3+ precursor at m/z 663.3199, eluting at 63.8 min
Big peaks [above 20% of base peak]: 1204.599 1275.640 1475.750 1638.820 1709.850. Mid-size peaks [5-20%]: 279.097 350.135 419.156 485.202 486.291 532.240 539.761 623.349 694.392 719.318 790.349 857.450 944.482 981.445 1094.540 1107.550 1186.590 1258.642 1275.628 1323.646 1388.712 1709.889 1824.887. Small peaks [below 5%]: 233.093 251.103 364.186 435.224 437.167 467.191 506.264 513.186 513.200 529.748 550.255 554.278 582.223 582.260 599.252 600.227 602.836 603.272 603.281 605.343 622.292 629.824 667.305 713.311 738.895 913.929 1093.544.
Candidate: YDAYSIAPYSYAHPELK
How sure: very strong, 99%
Other possibilities: n/a
Mods: none | Theoretical neutral mass: 1986.9363 Da | Mass error: +0.8 ppm | Share of listed intensity explained: 77% | Bond coverage: 13 of 16 | Order not shown by the fragments: P14-K17
Assignments:
- 251.103: a(2)
- 279.097: b(2)
- 350.135: b(3)
- 364.186: internal-YSI
- 435.224: internal-AYSI
- 437.167: internal-DAYS
- 485.202: a(4)
- 486.291: y(4)
- 513.200: b(4)
- 554.278: y(9)²⁺
- 582.223: b(5)-H2O
- 600.227: b(5)
- 605.343: y(5)-H2O
- 623.349: y(5)
- 694.392: y(6)
- 713.311: b(6)
- 719.318: internal-PYSYAH
- 857.450: y(7)
- 944.482: y(8)
- 1107.550: y(9)
- 1186.590: y(10)-H2O
- 1204.599: y(10)
- 1275.640: y(11)
- 1388.712: y(12)
- 1475.750: y(13)
- 1638.820: y(14)
- 1709.850: y(15)
- 1824.887: y(16)

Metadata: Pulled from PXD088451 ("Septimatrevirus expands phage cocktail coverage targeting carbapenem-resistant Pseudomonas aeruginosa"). Septimatrevirus and Pbunavirus phages were isolated and characterized for host range against carbapenem-resistant Pseudomonas aeruginosa, cytotoxicity and cocktail stability. Proteomics was used to characterize a purified phage preparation (virion proteins); a single run is deposited. Peptides were generated by digestion with trypsin. The mass spectrometer used for acquisition was timsTOF HT.